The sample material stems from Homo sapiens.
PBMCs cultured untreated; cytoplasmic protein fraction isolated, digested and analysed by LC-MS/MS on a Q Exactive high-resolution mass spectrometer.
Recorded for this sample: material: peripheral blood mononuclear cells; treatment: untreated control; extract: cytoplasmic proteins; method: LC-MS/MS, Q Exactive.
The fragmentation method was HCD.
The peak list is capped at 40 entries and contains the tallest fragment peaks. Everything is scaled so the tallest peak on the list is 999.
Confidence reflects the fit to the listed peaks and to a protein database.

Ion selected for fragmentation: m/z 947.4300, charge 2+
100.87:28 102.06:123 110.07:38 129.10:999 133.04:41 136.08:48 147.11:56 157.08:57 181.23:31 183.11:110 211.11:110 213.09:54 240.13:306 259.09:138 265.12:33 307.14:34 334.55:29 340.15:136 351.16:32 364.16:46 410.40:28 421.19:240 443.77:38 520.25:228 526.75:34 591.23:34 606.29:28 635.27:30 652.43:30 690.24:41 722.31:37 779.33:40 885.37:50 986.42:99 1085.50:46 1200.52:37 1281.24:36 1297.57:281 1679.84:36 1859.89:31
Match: [-17.0265]-QVEEKPDVTYSDVGGC[+57.0215]K 99%
Chemical formula: C80H124N20O31S; Precursor mass error: -0.4 ppm; Bonds covered: 14 of 16; Protein: 26S proteasome regulatory subunit 7 (PSMC2, P35998); Stretches of unproven order: Q1-V2, E4-K5
Marked peaks:
  102.06 immonium E
  129.10 y_1-18
  133.04 immonium C(cam)
  136.08 immonium Y
  147.11 y_1
  183.11 a_2
  211.11 b_2
  213.09 int. PD
  259.09 int. EE
  265.12 int. TY
  307.14 y_2
  340.15 b_3
  364.16 y_3
  421.19 y_4
  520.25 y_5
  635.27 y_6
  722.31 y_7
  885.37 y_8
  986.42 y_9
  1085.50 y_10
  1200.52 y_11
  1297.57 y_12